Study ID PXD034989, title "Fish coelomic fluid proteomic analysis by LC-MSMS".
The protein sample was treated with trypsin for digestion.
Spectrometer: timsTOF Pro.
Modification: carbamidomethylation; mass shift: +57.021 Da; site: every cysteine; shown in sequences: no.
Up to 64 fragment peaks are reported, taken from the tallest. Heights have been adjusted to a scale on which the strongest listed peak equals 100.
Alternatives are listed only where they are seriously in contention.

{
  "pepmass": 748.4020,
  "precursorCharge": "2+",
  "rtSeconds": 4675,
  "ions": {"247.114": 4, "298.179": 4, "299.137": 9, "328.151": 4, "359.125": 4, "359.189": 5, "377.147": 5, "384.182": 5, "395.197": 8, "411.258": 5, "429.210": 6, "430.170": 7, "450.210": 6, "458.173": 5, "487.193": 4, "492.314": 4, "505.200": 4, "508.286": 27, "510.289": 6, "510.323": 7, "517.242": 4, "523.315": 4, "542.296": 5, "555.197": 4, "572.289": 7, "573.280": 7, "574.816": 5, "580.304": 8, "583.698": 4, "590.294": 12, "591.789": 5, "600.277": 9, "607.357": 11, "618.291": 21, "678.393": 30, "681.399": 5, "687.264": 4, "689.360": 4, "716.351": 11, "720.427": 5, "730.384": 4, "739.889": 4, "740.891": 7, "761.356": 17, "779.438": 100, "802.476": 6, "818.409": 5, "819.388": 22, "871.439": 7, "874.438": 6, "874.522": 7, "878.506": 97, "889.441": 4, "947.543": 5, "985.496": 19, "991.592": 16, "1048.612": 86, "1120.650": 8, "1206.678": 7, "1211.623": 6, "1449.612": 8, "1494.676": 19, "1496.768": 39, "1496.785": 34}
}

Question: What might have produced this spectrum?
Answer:
1) TGMSAGLVTAVLYGR [near certain]

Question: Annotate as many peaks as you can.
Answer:
mz,ion
508.286,y_4
607.357,y_5
678.393,y_6
779.438,y_7
878.506,y_8
991.592,y_9
1048.612,y_10
1206.678,y_12
377.147,b_4
505.200,b_6
618.291,b_7
818.409,b_9
889.441,b_10
689.360,y_14-NH3 2+
430.170,b_5-H2O
487.193,b_6-H2O
600.277,b_7-H2O
871.439,b_10-H2O
590.294,a_7
739.889,p-NH3 2+

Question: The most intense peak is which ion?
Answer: Peak at m/z 779.438, assigned y_7: the last 7 residues (TAVLYGR), charge 1+.

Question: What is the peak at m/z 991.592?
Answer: m/z 991.592 is labelled y_9, which refers to the last 9 residues (LVTAVLYGR), charge 1+.

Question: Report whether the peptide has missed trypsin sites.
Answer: No missed cleavages.